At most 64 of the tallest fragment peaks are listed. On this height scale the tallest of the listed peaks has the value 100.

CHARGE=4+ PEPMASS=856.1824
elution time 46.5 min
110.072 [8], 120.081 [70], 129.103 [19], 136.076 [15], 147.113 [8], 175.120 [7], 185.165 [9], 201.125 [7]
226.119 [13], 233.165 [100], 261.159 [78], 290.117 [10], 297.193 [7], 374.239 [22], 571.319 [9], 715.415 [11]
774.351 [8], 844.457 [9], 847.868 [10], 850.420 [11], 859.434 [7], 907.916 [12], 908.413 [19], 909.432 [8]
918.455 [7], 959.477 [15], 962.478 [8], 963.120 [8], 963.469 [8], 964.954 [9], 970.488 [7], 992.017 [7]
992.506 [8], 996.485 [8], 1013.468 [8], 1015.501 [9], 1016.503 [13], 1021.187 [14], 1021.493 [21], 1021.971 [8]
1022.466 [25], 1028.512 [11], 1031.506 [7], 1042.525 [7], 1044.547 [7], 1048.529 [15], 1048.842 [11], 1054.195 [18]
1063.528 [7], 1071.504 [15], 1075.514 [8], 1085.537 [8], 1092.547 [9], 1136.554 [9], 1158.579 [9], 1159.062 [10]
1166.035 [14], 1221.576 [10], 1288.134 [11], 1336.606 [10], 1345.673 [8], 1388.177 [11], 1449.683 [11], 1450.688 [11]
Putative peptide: FLVGTQSLKYDNQIHIIDFDDENNIINKN[Deamidated] - 80%; or FLVGTQSLKYDNQIHIIDFDDEN[Deamidated]NIINKN - 5%; or anything else - 15%
From protein: EARP and GARP complex-interacting protein 1 (EIPR1, Q53HC9)
Precursor neutral mass: 3420.700 Da
Assignments (top candidate): 959.477 is y8, 1336.606 is y11, 907.916 is y15++, 1028.512 is y17++, 1085.537 is y18++, 1021.493 is y26+++, 261.159 is b2, 1054.195 is b27+++, 774.351 is y13-NH3++, 1288.134 is b22-NH3++, 233.165 is a2, 201.125 is SL internal, 110.072 is imm H, 120.081 is imm F, 136.076 is imm Y, 908.413 is y15++ isotope

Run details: The sample originates from Homo sapiens. Peptides were fragmented with HCD.